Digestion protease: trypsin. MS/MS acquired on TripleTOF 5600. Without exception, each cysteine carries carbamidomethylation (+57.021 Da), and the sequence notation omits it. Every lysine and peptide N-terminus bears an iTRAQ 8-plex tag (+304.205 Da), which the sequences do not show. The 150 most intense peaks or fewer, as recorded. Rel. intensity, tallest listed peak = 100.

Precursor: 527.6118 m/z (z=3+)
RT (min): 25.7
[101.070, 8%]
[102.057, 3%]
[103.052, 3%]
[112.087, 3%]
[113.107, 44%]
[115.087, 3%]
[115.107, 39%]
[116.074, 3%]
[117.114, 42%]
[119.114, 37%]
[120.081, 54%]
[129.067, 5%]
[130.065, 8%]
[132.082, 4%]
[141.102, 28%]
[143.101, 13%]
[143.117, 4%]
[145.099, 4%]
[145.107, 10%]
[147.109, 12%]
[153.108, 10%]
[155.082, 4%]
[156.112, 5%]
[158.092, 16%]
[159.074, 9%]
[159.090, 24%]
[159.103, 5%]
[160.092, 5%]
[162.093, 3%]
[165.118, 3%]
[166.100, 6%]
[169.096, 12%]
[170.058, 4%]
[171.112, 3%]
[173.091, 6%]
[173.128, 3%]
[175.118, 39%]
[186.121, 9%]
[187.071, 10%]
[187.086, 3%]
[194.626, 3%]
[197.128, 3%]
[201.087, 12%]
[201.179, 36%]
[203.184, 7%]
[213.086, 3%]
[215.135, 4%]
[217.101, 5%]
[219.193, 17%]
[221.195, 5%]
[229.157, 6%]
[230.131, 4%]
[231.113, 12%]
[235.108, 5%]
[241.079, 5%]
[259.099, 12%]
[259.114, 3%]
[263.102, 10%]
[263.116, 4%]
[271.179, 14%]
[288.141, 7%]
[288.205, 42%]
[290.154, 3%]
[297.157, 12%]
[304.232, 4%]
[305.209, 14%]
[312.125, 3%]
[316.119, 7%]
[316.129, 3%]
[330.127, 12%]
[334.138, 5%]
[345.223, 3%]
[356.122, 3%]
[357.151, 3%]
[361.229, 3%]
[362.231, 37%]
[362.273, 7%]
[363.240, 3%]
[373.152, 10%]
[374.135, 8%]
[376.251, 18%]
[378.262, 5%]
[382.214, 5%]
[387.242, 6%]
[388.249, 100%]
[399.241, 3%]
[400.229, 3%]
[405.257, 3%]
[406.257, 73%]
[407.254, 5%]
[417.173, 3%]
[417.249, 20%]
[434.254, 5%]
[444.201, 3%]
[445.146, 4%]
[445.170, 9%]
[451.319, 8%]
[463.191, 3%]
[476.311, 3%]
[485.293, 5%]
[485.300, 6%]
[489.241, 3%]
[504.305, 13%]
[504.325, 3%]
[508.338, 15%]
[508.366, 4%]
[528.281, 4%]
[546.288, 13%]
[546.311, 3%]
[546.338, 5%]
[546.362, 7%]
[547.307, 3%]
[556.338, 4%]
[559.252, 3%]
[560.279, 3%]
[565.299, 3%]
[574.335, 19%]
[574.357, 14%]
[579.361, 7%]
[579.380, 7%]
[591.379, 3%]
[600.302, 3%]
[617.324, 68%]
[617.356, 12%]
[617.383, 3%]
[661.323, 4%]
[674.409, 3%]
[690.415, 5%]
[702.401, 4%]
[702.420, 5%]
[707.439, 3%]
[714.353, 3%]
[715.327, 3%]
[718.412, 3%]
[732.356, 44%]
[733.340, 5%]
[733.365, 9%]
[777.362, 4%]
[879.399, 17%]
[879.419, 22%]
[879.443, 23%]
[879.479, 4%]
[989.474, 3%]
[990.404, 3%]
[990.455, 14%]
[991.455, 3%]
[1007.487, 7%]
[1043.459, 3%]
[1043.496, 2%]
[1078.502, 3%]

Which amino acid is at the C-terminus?
R, that is, arginine.

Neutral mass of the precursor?
1579.814 Da, obtained as 3 × (m/z − 1.00728).

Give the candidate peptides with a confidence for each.
1. TPAQFDAEELR - 0.99

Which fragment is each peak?
mz,ion
406.257,b1
617.324,y5
113.107,reporter ion
732.356,y6
117.114,reporter ion
288.205,y2
115.107,reporter ion
175.118,y1
119.114,reporter ion
879.419,y7
417.249,y3
158.092,y1-NH3
990.455,y8-NH3
574.357,b3
271.179,y2-NH3
546.288,y4
297.157,internal PAQ
330.127,internal AEE
733.365,y6 13C
101.070,imm. Q
546.362,a3
1007.487,y8
485.300,b2-H2O
334.138,internal FDA
378.262,a1
702.401,b4
528.281,y4-H2O
556.338,b3-H2O
112.087,imm. R-NH3
674.409,a4
600.302,y5-NH3
714.353,y6-H2O
989.474,y8-H2O
1078.502,y9
991.455,y8-NH3 13C
559.252,internal PAQFD
399.241,y3-H2O
715.327,y6-NH3